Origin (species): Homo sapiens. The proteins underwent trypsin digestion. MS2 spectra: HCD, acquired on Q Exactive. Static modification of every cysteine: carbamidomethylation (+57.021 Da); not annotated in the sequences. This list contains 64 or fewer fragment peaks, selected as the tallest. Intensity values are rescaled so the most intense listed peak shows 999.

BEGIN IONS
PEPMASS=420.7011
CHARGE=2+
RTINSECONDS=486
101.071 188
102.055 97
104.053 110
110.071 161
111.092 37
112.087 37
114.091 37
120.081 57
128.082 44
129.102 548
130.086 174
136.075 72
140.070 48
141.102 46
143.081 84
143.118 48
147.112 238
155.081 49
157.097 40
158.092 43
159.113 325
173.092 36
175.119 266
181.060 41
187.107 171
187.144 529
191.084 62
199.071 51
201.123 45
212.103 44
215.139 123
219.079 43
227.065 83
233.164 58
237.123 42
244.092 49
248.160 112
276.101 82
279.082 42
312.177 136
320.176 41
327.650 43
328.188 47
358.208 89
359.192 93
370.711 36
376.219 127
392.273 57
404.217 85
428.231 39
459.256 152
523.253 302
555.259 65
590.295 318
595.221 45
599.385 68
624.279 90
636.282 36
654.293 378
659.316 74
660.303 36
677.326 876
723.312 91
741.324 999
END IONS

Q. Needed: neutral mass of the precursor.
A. 839.388 Da = 2 × (m/z − 1.00728).

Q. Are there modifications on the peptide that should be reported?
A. Yes, the peptide has oxidation on M4.

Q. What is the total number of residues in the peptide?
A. 7 residues long.

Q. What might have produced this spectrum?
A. {"VSMM[Oxidation]QTK": "confident, 99%"}

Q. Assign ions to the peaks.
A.
741.324  y6
677.326  y6-CH4SO
129.102  y1-H2O
654.293  y5
159.113  a2
590.295  y5-CH4SO
523.253  y4
147.112  y1
101.071  imm Q
130.086  y1-NH3
187.107  b2
459.256  y4-CH4SO
376.219  y3
248.160  y2
104.053  imm M
359.192  y3-NH3
723.312  y6-H2O
358.208  y3-H2O
327.650  y5++
636.282  y5-H2O

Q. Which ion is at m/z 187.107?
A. It is b2 at m/z 187.107: the first 2 residues (VS), charge 1+.

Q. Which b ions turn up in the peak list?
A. b2.

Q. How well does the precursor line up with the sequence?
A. With a calculated m/z of 420.7013, the error comes to -0.6 ppm.

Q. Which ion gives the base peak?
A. m/z 741.324 is due to y6, that is, the last 6 residues (SMMQTK), charge 1+.